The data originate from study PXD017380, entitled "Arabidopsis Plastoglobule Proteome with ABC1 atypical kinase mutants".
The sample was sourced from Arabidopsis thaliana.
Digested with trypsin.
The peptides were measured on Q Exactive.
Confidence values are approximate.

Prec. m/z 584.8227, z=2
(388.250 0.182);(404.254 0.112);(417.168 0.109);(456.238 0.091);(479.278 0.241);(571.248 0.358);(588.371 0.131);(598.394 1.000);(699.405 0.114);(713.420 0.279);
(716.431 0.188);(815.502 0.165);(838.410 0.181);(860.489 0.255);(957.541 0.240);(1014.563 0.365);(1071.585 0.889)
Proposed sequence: PGGPFDPLGLAK (0.99)
Modifications: none
Cleavages seen: 7 of 11
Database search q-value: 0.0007
Precursor neutral mass: 1167.631 Da
Order not fixed by the main ion series: P7-G9, L10-K12
Fragment ions:
| m/z | ion |
|---|---|
| 479.278 | y9++ |
| 571.248 | b6+ |
| 598.394 | y6+ |
| 713.420 | y7+ |
| 838.410 | b9+ |
| 860.489 | y8+ |
| 957.541 | y9+ |
| 1014.563 | y10+ |
| 1071.585 | y11+ |